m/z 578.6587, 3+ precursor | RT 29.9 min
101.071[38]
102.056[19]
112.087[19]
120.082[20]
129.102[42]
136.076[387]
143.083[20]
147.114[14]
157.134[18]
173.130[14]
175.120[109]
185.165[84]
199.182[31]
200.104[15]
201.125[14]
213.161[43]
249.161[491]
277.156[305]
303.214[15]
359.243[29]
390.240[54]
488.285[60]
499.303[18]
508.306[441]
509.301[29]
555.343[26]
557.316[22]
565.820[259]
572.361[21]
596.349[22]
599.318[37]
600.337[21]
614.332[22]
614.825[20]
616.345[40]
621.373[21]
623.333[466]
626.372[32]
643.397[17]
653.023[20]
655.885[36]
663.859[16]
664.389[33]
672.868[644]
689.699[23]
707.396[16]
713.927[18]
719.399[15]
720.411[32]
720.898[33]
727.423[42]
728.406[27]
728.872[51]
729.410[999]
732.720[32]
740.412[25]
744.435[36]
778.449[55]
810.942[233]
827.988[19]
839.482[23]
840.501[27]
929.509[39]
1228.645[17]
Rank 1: LYLVDDGTLTAGALRR (almost certain)
Calculated mass: 1732.9472 Da
Precursor mass error: +4.1 ppm
Explained intensity: 83%
Cleavages seen: 9 of 15
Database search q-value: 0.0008
Protein match: D-3-phosphoglycerate dehydrogenase (SAMN02745219_01654, A0A1M6G6Z9)
Cleavage: one end was not made by the enzyme
Order not fixed by the main ion series: G7-T10, G12-R15
Identified fragments: imm R-NH3 (112.087), imm Y (136.076), y1 (175.120), int. LV-CO (185.165), int. AGA (200.104), int. LV (213.161), a2 (249.161), b2 (277.156), b3 (390.240), y10-H2O++ (499.303), y10++ (508.306), y5-NH3 (555.343), y11++ (565.820), y5 (572.361), y12-H2O++ (614.332), y12-NH3++ (614.825), y12++ (623.333), y6-NH3 (626.372), y6 (643.397), y13-H2O++ (663.859), y13++ (672.868), y14-H2O++ (720.411), y14-NH3++ (720.898), y7-NH3 (727.423), y14++ (729.410), y15++ (810.942), y8-NH3 (840.501)

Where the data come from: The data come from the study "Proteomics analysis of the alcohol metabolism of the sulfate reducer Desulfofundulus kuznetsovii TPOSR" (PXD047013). Sample organism: Desulfofundulus sp. TPOSR. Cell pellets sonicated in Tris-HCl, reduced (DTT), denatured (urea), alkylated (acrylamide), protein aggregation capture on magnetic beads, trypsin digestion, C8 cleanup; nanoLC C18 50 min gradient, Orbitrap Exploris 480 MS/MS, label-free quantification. Sample conditions: strain: TPOSR (DSM 110707); genome: GCF_011393055.1; material: cells; treatment: lactate (20 mM) as electron donor; time: mid-exponential phase. Digestion was done with trypsin. The instrument in this experiment was Orbitrap Exploris 480; ions were fragmented by HCD.